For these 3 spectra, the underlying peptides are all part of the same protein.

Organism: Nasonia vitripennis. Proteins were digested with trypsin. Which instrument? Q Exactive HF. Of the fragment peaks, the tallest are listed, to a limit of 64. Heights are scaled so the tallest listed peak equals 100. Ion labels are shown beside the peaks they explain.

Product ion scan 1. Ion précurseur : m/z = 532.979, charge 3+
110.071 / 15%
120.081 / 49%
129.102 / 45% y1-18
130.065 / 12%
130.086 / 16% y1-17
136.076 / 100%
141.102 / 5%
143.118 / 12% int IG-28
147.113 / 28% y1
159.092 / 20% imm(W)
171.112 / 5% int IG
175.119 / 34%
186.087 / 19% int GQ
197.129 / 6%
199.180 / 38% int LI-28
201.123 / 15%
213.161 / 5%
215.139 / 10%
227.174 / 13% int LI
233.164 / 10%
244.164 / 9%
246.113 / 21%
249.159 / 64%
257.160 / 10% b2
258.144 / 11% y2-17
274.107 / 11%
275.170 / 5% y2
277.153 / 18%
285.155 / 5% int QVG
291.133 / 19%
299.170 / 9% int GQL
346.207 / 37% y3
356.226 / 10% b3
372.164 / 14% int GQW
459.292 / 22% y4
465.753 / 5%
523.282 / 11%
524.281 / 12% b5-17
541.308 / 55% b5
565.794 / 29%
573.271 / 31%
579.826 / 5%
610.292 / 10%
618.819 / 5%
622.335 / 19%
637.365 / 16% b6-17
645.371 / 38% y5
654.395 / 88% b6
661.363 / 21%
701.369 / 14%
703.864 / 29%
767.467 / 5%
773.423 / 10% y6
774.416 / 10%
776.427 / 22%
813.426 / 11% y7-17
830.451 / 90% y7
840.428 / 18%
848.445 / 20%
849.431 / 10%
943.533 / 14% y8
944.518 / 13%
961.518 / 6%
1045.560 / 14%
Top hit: KQVGQLIGQWLAQK (confidence 99%)

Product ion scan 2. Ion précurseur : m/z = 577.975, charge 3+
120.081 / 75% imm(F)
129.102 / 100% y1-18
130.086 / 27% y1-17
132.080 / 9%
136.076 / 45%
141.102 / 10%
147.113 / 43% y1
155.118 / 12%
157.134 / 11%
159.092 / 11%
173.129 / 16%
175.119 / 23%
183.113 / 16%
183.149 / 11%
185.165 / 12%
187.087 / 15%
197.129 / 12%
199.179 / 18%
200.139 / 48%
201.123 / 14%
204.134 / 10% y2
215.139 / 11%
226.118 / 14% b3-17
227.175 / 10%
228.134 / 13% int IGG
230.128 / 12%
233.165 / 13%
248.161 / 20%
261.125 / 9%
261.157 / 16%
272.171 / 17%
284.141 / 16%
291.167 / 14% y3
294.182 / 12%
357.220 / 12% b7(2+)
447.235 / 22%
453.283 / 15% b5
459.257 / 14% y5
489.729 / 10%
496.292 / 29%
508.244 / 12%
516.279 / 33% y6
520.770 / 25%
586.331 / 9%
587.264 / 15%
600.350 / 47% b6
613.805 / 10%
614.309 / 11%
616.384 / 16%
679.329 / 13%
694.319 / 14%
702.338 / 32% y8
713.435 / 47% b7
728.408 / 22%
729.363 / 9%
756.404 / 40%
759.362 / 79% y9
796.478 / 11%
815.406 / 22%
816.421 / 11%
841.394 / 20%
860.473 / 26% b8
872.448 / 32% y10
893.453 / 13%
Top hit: KGGPIFLM[Oxidation]IGGEGPASGK (confidence 99%)

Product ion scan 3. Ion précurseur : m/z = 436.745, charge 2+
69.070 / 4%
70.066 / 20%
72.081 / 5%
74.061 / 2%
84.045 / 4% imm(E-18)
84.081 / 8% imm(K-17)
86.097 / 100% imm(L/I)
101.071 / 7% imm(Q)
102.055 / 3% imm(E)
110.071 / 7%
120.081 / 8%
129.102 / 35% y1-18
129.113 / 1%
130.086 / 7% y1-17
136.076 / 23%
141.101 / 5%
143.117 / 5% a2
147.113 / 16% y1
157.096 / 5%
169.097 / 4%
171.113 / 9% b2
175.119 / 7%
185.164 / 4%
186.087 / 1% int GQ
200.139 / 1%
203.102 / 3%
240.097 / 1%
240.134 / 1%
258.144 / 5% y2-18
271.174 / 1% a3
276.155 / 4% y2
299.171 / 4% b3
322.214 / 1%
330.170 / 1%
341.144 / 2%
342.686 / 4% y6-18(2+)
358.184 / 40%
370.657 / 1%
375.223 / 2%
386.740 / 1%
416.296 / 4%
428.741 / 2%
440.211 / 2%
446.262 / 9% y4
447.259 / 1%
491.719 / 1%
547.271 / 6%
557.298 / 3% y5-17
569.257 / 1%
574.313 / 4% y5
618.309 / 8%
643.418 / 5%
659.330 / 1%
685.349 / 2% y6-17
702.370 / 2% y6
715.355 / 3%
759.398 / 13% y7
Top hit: IGQQGLEK (confidence 99%)

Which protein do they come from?
Serine protease K12H4.7 (A0A7M7QNF4).

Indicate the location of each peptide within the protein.
KGGPIFLMIGGEGPASGK (78-95), IGQQGLEK (242-249), KQVGQLIGQWLAQK (480-493).

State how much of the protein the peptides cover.
Of the 493 residues in the protein, the peptides cover 40, or 8%.